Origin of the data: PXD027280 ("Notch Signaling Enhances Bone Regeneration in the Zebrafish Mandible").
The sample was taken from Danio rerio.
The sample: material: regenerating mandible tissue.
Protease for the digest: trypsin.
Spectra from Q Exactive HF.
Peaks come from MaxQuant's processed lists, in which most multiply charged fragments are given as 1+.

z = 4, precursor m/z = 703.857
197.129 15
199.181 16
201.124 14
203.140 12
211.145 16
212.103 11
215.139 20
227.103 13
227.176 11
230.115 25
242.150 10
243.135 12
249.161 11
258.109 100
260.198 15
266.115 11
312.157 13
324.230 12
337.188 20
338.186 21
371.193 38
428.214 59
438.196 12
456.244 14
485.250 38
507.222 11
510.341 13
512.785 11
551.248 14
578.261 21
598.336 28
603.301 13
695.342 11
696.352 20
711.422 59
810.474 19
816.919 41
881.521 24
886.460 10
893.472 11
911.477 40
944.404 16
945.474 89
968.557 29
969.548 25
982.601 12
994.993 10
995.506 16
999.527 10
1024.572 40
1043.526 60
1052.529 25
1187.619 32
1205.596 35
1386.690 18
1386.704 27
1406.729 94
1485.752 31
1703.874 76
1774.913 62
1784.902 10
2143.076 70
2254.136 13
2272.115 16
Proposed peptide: (+43.01)-DVLGIEGPVDAAFVC(+57.02)EDHHVVHIIK - fairly high, 85%
PTMs: carbamylation on the N-terminus and carbamidomethylation on C15
Elemental formula: C125H194N34O38S
Monoisotopic mass: 2811.4014 Da
Backbone bonds with an ion: 16 of 24
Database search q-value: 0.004
From protein: Hemopexin (hpx, Q6PHG2)
Location: 347-371
Measured neutral mass: 2811.399 Da
Residues the ladder does not order: D1-V2, C15-D17, H18-V21, H22-I23, I24-K25
Peak assignments:
mz,ion
197.13,internal PV
199.18,internal II-CO
215.14,internal IE-CO
227.18,internal II
230.12,a2
243.14,internal IE
258.11,b2
260.20,y2
312.16,internal PVD
371.19,b3
428.21,b4
510.34,y4
816.92,y13++
945.47,y16++
982.60,y8
994.99,y17++
1043.53,y18++
1386.69,y11
1485.75,y12
1703.87,y14
1774.91,y15
2143.08,y19
2254.14,y20-H2O
2272.12,y20